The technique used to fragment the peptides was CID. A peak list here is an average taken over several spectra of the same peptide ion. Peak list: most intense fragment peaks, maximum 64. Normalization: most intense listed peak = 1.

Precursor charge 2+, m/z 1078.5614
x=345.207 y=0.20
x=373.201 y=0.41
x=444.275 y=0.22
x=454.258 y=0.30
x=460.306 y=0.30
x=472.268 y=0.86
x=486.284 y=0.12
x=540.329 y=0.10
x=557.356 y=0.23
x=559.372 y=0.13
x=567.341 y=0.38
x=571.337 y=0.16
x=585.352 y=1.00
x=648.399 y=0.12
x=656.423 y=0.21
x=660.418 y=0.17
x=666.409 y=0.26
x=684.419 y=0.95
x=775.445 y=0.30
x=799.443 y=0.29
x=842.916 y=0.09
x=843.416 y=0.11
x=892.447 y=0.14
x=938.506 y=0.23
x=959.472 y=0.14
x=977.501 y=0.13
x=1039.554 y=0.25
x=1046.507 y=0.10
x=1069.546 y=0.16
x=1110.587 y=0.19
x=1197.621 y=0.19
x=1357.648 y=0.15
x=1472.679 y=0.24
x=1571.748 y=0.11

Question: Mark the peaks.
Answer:
mz,ion
585.35,b6
684.42,b7
472.27,b5
373.20,b4
567.34,b6-H2O
460.31,y4
775.45,y7
454.26,b5-H2O
799.44,b8
666.41,b7-H2O
1039.55,y9
1472.68,y13
557.36,a6
938.51,y8
444.28,a5
656.42,a7
345.21,a4
1197.62,y11
1110.59,y10
660.42,y6
1069.55,precursor-H2O++
1357.65,y12
892.45,y16++
959.47,b9
559.37,y5
977.50,y18++
843.42,y15++ M+1
1571.75,y14
1046.51,b10
842.92,y15++

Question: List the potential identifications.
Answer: TTGLVLVDC[Carbamidomethyl]SATYDTVSLLK [very high, 99%]

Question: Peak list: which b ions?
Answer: b4, b5, b6, b7, b8, b9 and b10.